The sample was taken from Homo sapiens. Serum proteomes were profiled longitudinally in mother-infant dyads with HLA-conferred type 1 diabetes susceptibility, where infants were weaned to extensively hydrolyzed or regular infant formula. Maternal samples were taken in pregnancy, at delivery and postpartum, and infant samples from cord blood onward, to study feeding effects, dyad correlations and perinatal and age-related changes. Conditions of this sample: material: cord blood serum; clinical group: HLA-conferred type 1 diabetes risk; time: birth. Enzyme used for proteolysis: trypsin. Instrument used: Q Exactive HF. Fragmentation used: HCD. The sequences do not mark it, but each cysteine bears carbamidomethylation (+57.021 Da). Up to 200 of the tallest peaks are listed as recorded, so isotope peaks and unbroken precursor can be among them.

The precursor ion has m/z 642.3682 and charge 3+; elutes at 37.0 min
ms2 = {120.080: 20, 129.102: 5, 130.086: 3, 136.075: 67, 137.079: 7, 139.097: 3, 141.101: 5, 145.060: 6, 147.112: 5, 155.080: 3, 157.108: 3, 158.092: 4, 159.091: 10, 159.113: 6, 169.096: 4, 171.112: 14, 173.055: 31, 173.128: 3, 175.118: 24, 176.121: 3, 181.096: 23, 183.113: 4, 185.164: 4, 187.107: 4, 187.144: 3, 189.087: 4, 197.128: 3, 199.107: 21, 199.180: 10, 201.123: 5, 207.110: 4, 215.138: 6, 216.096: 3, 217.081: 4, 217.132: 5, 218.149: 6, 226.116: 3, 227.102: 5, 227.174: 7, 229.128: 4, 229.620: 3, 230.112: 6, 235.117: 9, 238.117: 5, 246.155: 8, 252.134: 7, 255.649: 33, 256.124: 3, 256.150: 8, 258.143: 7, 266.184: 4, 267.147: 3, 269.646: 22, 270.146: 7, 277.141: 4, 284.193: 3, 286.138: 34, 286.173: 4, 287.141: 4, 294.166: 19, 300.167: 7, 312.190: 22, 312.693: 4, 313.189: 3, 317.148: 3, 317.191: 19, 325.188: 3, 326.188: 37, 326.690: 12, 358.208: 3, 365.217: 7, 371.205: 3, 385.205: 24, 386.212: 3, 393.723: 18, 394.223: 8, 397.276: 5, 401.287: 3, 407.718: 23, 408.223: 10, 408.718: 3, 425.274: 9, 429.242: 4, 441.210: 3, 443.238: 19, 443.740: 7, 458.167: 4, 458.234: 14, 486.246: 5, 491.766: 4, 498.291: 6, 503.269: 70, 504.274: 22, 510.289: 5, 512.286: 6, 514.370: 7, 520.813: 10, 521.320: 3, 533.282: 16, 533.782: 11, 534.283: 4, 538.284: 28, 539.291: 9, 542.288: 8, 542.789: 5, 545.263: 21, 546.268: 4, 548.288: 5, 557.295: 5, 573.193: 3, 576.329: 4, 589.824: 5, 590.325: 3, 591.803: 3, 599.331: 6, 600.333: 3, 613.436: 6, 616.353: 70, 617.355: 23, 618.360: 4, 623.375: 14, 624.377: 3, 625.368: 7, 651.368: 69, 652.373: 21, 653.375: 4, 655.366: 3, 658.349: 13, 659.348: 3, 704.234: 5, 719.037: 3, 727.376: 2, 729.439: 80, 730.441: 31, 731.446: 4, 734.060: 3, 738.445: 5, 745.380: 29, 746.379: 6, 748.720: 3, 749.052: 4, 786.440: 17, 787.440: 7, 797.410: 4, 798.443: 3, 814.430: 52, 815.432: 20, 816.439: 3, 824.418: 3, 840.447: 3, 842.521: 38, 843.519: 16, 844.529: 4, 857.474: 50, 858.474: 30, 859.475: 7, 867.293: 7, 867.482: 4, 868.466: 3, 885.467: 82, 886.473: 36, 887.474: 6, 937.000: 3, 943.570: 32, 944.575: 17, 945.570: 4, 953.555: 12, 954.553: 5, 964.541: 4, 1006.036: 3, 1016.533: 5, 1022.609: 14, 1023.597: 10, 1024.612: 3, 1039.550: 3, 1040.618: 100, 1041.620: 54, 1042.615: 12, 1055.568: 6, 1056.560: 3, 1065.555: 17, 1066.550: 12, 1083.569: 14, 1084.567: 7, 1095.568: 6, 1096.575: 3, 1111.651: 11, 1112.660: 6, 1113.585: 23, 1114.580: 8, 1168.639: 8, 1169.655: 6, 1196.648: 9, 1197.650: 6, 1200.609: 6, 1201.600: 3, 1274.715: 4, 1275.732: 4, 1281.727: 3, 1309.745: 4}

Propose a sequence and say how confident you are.
#1 RHPFLYAPTILLWAAR, 0.99

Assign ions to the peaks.
y1 = 175.118 | y2 = 246.155 | y3 = 317.191 | y4 = 503.269 | y5 = 616.353 | y6 = 729.439 | y7 = 842.521 | y8 = 943.570 | y9 = 1040.618 | y9 2+ = 520.813 | y10 = 1111.651 | y11 = 1274.715 | b2 = 294.166 | b4 = 538.284 | b4 2+ = 269.646 | b5 = 651.368 | b5 2+ = 326.188 | b6 = 814.430 | b6 2+ = 407.718 | b7 = 885.467 | b7 2+ = 443.238 | b8 2+ = 491.766 | b9 = 1083.569 | b9 2+ = 542.288 | b10 = 1196.648 | b11 = 1309.745 | b11 2+ = 655.366 | y1-H2O = 157.108 | y1-NH3 = 158.092 | y2-NH3 = 229.128 | y3-NH3 = 300.167 | y4-NH3 = 486.246 | y5-NH3 = 599.331 | y9-H2O = 1022.609 | y9-NH3 = 1023.597 | b2-NH3 = 277.141 | b3-H2O 2+ = 187.107 | b6-NH3 = 797.410 | b9-H2O = 1065.555 | b9-H2O 2+ = 533.282 | b10-H2O 2+ = 589.824 | b15-NH3 2+ = 867.482 | a4 = 510.289 | a5 = 623.375 | a6 = 786.440 | a7 = 857.474 | a9 = 1055.568 | internal-AP-CO = 141.101 | internal-AP = 169.096 | internal-PT-CO = 171.112 | internal-PT-H2O = 181.096 | internal-TI-CO = 187.144 | internal-TI-H2O = 197.128 | internal-PT = 199.107 | internal-IL-CO = 199.180 | internal-TI = 215.138 | internal-IL = 227.174 | internal-HP = 235.117 | internal-PTI = 312.190 | internal-PFL = 358.208 | internal-LWA = 371.205 | internal-PTIL = 425.274 | Imm-F = 120.080 | Imm-Y = 136.075 | Imm-W = 159.091 | Imm-Y 13C = 137.079 | y1 13C = 176.121 | b4 2+ 13C = 270.146 | b5 2+ 13C = 326.690 | b6 2+ 13C = 408.223 | b7 2+ 13C = 443.740 | y4 13C = 504.274 | b9-H2O 2+ 13C = 533.782 | b9-H2O 2+ 13C2 = 534.283 | b4 13C = 539.291 | b9 2+ 13C = 542.789 | b10-H2O 2+ 13C = 590.325 | y5-NH3 13C = 600.333 | y5 13C = 617.355 | y5 13C2 = 618.360 | a5 13C = 624.377 | b5 13C = 652.373 | b5 13C2 = 653.375 | y6 13C = 730.441 | y6 13C2 = 731.446 | a6 13C = 787.440 | b6 13C = 815.432 | b6 13C2 = 816.439 | y7 13C = 843.519 | y7 13C2 = 844.529 | a7 13C = 858.474 | a7 13C2 = 859.475 | b7 13C = 886.473 | b7 13C2 = 887.474 | y8 13C = 944.575 | y9 13C = 1041.620 | y9 13C2 = 1042.615 | b9-H2O 13C = 1066.550 | b9 13C = 1084.567 | y10 13C = 1112.660 | b10 13C = 1197.650

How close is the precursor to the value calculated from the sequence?
The computed m/z is 642.3685; the error is therefore -0.4 ppm.

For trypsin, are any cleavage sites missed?
The count is 1, after R1.

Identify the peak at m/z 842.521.
The signal at m/z 842.521 corresponds to y7, namely the last 7 residues (ILLWAAR), charge 1+.